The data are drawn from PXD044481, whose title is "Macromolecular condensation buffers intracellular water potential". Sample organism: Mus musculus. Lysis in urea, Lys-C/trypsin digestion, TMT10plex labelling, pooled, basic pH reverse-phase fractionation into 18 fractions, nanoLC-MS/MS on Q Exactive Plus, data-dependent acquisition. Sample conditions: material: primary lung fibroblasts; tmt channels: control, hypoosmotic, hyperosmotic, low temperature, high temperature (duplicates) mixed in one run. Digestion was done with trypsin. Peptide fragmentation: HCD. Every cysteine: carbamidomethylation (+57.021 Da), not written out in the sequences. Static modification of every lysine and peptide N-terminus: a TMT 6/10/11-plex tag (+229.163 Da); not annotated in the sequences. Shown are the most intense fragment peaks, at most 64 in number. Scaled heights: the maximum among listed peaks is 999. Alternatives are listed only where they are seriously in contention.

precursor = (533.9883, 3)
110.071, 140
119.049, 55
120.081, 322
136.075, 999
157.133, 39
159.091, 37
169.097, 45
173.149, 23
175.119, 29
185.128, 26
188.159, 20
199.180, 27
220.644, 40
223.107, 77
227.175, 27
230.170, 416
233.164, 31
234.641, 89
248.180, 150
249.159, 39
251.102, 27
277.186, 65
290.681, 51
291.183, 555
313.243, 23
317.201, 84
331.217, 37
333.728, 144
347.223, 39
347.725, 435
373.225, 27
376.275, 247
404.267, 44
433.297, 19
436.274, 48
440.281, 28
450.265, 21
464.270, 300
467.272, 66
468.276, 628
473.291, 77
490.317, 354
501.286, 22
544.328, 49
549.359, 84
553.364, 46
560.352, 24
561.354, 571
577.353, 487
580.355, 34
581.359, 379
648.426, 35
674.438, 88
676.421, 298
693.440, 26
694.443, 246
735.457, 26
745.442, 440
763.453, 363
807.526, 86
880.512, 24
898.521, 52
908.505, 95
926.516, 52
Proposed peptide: SFLVSYIANK 99%
Formula: C70[13C]8H124N14[15N]2O19; Share of listed intensity explained: 60%; Bonds covered: 9 of 9; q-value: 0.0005; Species: Mus musculus; Neutral mass: 1598.943 Da; Order taken from the database: none
Peak assignments:
110.071, 140 "unassigned"
119.049, 55 "unassigned"
120.081, 322 "imm. F"
136.075, 999 "imm. Y"
157.133, 39 "IA-CO internal"
159.091, 37 "unassigned"
169.097, 45 "unassigned"
173.149, 23 "unassigned"
175.119, 29 "unassigned"
185.128, 26 "IA internal"
188.159, 20 "unassigned"
199.180, 27 "unassigned"
220.644, 40 "unassigned"
223.107, 77 "SY-CO internal"
227.175, 27 "unassigned"
230.170, 416 "intact tag"
233.164, 31 "unassigned"
234.641, 89 "unassigned"
248.180, 150 "unassigned"
249.159, 39 "unassigned"
251.102, 27 "SY internal"
277.186, 65 "unassigned"
290.681, 51 "unassigned"
291.183, 555 "unassigned"
313.243, 23 "unassigned"
317.201, 84 "b1"
331.217, 37 "unassigned"
333.728, 144 "unassigned"
347.223, 39 "unassigned"
347.725, 435 "unassigned"
373.225, 27 "unassigned"
376.275, 247 "y1"
404.267, 44 "unassigned"
433.297, 19 "unassigned"
436.274, 48 "a2"
440.281, 28 "unassigned"
450.265, 21 "unassigned"
464.270, 300 "b2"
467.272, 66 "unassigned"
468.276, 628 "unassigned"
473.291, 77 "y2-NH3"
490.317, 354 "y2"
501.286, 22 "unassigned"
544.328, 49 "y3-NH3"
549.359, 84 "a3"
553.364, 46 "unassigned"
560.352, 24 "unassigned"
561.354, 571 "y3"
577.353, 487 "b3"
580.355, 34 "unassigned"
581.359, 379 "unassigned"
648.426, 35 "a4"
674.438, 88 "y4"
676.421, 298 "b4"
693.440, 26 "unassigned"
694.443, 246 "unassigned"
735.457, 26 "a5"
745.442, 440 "b5-H2O"
763.453, 363 "b5"
807.526, 86 "unassigned"
880.512, 24 "unassigned"
898.521, 52 "a6"
908.505, 95 "b6-H2O"
926.516, 52 "b6"